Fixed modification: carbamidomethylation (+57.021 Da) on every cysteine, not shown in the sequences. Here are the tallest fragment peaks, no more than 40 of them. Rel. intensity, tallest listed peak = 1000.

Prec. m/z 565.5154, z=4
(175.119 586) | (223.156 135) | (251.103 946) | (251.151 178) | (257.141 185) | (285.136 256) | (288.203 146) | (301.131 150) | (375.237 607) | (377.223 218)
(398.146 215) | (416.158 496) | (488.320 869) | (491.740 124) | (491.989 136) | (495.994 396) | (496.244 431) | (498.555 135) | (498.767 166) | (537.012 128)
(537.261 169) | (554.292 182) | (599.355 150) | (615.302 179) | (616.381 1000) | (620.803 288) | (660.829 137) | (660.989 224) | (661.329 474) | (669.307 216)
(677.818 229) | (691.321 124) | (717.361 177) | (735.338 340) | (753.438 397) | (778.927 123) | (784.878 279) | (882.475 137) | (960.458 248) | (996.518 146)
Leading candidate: DYHFKVDNDENEHQLSLR - 99%
PTMs: none; Precursor mass error: -1.2 ppm; Matched intensity: 84%; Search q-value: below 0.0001; From protein: Nucleophosmin (NPM1, P06748); Organism: Homo sapiens
Peak identities:
(175.119 586) (y1) | (223.156 135) (n/a) | (251.103 946) (a2) | (251.151 178) (n/a) | (257.141 185) (int. HF-28) | (285.136 256) (int. HF) | (288.203 146) (y2) | (301.131 150) (int. YH) | (375.237 607) (y3) | (377.223 218) (y6^2)
(398.146 215) (b3-18) | (416.158 496) (b3) | (488.320 869) (y4) | (491.740 124) (n/a) | (491.989 136) (n/a) | (495.994 396) (y16^4) | (496.244 431) (y16^4 13C) | (498.555 135) (n/a) | (498.767 166) (y8^2) | (537.012 128) (n/a)
(537.261 169) (n/a) | (554.292 182) (n/a) | (599.355 150) (y5-17) | (615.302 179) (y15^3) | (616.381 1000) (y5) | (620.803 288) (y10^2) | (660.829 137) (n/a) | (660.989 224) (y16^3) | (661.329 474) (y16^3 13C) | (669.307 216) (y11-17^2)
(677.818 229) (y11^2) | (691.321 124) (b5) | (717.361 177) (n/a) | (735.338 340) (y12^2) | (753.438 397) (y6) | (778.927 123) (n/a) | (784.878 279) (y13^2) | (882.475 137) (y7) | (960.458 248) (n/a) | (996.518 146) (y8)

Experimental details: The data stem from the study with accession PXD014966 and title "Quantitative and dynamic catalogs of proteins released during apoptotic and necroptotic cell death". Material from Homo sapiens was analysed. Experimental condition: treatment: vehicle (DMSO); time: 7 h; method: label-free. Proteolytic enzyme: trypsin. The fragments were produced by HCD.